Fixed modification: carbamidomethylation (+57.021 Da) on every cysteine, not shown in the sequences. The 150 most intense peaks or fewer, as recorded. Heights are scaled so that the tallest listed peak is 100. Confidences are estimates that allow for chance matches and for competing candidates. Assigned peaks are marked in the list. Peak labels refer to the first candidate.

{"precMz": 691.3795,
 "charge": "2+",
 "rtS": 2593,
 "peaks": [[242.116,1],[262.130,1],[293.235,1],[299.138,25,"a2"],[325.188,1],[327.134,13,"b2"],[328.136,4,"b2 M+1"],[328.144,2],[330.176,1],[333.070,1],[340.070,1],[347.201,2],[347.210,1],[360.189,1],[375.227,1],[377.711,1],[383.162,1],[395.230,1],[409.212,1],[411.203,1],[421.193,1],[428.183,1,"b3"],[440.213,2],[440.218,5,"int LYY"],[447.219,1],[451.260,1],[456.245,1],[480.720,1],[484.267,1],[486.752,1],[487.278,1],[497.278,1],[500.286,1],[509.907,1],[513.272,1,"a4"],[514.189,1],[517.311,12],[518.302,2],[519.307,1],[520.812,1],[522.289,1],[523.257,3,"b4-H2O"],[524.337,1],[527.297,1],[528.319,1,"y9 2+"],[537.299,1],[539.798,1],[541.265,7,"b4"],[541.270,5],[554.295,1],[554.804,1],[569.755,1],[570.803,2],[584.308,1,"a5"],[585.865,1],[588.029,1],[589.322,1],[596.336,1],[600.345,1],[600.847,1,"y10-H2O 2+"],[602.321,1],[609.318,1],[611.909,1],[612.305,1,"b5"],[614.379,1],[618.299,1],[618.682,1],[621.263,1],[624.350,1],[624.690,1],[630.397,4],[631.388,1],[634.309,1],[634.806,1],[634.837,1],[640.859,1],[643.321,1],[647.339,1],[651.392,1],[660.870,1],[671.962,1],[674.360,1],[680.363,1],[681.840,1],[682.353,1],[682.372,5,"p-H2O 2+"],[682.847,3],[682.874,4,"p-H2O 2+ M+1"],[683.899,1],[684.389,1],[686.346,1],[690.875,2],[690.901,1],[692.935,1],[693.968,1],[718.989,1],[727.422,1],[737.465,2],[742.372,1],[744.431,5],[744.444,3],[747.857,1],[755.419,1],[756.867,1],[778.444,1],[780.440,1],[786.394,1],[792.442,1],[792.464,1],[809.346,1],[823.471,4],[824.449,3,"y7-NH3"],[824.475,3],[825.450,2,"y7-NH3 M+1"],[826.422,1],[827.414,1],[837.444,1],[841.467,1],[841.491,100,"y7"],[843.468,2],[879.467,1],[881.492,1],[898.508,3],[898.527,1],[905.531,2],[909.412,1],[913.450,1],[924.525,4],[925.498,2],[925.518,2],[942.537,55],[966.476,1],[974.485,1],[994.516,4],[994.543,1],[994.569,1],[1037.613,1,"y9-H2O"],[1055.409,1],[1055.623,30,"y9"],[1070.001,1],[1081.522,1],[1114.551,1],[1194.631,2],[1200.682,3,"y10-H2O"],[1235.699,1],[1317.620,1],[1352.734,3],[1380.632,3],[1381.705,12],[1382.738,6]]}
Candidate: YYTIALYYALK (0.90)
Elemental formula: C70H100N12O17
Precursor mass error: +8.3 ppm
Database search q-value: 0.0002
Precursor neutral mass: 1380.744 Da
Residues whose order the peaks leave open: L6-K11

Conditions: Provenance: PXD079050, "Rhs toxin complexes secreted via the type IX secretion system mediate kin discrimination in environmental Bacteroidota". The sample was obtained from Chryseobacterium nematophagum. Conditions of this sample: material: culture supernatant (secreted proteins); genotype: wild type; time: overnight culture; extract: TCA precipitation. Proteins were subjected to digestion with trypsin. Data were collected on timsTOF HT.